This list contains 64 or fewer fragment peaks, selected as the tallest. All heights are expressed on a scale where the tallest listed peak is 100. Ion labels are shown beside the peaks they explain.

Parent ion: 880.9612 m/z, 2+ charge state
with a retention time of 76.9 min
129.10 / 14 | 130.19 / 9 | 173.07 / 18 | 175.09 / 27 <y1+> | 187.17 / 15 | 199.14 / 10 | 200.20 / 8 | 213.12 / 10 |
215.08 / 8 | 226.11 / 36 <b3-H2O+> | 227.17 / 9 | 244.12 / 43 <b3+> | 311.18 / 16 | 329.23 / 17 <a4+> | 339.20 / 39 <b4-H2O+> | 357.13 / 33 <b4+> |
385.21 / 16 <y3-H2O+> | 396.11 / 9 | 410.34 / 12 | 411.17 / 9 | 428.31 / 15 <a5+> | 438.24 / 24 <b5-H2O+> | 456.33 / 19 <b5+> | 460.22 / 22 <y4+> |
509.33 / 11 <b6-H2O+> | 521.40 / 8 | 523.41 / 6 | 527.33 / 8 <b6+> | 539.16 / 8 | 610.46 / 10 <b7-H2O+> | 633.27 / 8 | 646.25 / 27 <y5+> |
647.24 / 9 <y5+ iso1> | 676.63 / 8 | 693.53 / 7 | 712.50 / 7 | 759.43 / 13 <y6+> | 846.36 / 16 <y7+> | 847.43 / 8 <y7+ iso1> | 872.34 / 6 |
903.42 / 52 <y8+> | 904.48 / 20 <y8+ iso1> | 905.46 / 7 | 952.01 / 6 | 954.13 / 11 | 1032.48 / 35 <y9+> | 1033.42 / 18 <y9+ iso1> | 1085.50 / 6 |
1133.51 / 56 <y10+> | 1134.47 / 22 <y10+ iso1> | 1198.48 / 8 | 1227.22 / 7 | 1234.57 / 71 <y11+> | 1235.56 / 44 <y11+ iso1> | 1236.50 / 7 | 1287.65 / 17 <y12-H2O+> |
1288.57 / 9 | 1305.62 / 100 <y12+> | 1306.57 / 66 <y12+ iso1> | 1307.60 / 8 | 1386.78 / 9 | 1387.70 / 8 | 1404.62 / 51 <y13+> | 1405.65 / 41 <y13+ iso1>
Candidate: AATIVATTEGSLWGLDR [99%]
PTMs: none | Precursor error: -1.5 ppm | Backbone bonds with an ion: 12 of 16 | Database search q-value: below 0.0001 | Source protein: cAMP-dependent protein kinase type II-alpha regulatory subunit (prkar2a.L, A0A1L8GPR3) | Protein's organism: Xenopus laevis | Measured neutral mass: 1759.908 Da

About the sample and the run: This one is from Xenopus laevis. The enzyme used for digestion was trypsin. Spectra from Orbitrap Fusion, fragmentation method HCD. Fragment tolerance: 0.5 m/z.